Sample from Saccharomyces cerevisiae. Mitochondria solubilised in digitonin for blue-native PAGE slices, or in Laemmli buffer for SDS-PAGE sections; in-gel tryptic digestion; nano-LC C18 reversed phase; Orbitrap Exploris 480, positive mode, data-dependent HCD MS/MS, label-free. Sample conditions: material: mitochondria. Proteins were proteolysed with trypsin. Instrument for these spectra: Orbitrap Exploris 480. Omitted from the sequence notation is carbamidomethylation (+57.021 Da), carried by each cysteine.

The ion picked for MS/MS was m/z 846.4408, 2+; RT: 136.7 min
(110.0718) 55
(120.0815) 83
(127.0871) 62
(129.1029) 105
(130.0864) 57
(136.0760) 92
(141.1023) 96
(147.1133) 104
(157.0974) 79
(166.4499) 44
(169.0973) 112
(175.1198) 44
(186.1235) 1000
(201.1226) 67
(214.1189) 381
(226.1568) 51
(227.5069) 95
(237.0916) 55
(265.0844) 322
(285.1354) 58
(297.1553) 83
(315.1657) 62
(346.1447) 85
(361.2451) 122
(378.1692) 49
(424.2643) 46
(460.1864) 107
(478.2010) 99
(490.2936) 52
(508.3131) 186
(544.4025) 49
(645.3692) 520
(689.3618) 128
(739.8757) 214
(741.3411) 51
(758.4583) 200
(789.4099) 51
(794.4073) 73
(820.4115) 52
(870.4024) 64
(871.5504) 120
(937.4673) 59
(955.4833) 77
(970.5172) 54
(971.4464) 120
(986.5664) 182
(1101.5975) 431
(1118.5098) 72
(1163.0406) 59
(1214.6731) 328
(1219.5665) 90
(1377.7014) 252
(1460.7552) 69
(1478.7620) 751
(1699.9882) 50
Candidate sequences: {"NVTM[Dioxidation]IDDLIHFTLK": "90%"}
Elemental formula: C75H122N18O24S; Bond coverage: 12 of 13; Protein's organism: Saccharomyces cerevisiae; Order not shown by the fragments: T12-L13
Interpreted peaks:
a2 186.1235
y12 1478.7620
y5 645.3692
y9 1101.5975
b2 214.1189
y10 1214.6731
internal-TM[Dioxidation] 265.0844
y11 1377.7014
y12++ 739.8757
y6 758.4583
y4 508.3131
y8 986.5664
y11++ 689.3618
y3 361.2451
y7 871.5504
b4-H2O 460.1864
y1-H2O 129.1029
y1 147.1133
b4 478.2010
b3-H2O 297.1553
imm. F 120.0815
y12-H2O 1460.7552
internal-VT 201.1226
b3 315.1657
internal-HF 285.1354
y1-NH3 130.0864
imm. H 110.0718
internal-TM[Dioxidation]-CO 237.0916
y4-H2O 490.2936
y13++ 789.4099
internal-TM[Dioxidation]I 378.1692